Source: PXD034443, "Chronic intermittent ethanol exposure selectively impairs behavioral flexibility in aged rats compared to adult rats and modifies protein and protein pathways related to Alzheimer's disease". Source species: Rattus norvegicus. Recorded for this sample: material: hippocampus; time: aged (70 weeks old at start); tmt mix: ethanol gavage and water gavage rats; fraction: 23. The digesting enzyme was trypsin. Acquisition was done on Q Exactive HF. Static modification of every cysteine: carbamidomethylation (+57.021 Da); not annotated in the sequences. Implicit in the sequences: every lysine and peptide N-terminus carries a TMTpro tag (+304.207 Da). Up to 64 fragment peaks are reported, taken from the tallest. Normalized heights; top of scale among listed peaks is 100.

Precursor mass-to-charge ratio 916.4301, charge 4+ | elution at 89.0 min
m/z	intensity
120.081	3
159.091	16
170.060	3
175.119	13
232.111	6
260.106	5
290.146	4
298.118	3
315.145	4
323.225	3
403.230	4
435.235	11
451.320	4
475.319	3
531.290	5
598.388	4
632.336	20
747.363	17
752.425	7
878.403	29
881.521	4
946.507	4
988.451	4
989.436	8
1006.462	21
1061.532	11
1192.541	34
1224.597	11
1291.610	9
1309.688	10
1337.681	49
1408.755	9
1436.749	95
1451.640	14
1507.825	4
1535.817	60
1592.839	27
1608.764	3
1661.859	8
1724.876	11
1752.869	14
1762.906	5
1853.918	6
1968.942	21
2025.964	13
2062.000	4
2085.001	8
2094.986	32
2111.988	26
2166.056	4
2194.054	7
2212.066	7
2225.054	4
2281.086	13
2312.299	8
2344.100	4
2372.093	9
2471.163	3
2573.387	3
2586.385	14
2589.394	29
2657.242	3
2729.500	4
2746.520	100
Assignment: WRPSDDYLVVGCTDGSVCVWQMDTGALDR
Match confidence: 0.95
Mods: only the fixed ones
Chemical formula: C151[13C]7H241N41[15N]2O51S3
Error: -0.3 ppm
Explained intensity: 69%
Bonds covered: 22 of 28
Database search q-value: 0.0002
Order not shown by the fragments: W1-D5, S16-V17, G25-A26
Assigned peaks:
120.081	3	?
159.091	16	imm W
170.060	3	?
175.119	13	y1
232.111	6	internal VC-CO
260.106	5	internal VC
290.146	4	y2
298.118	3	?
315.145	4	internal WQ
323.225	3	?
403.230	4	y3
435.235	11	?
451.320	4	?
475.319	3	?
531.290	5	y5
598.388	4	?
632.336	20	y6
747.363	17	y7
752.425	7	?
878.403	29	y8
881.521	4	?
946.507	4	b5
988.451	4	y9-H2O
989.436	8	y9-NH3
1006.462	21	y9
1061.532	11	b6
1192.541	34	y10
1224.597	11	b7
1291.610	9	y11
1309.688	10	a8
1337.681	49	b8
1408.755	9	a9
1436.749	95	b9
1451.640	14	y12
1507.825	4	a10
1535.817	60	b10
1592.839	27	b11
1608.764	3	?
1661.859	8	?
1724.876	11	a12
1752.869	14	b12
1762.906	5	?
1853.918	6	b13
1968.942	21	b14
2025.964	13	b15
2062.000	4	?
2085.001	8	?
2094.986	32	b16-H2O
2111.988	26	?
2166.056	4	?
2194.054	7	b17-H2O
2212.066	7	b17
2225.054	4	?
2281.086	13	?
2312.299	8	?
2344.100	4	a18
2372.093	9	b18
2471.163	3	b19
2573.387	3	?
2586.385	14	?
2589.394	29	?
2657.242	3	b20
2729.500	4	?
2746.520	100	?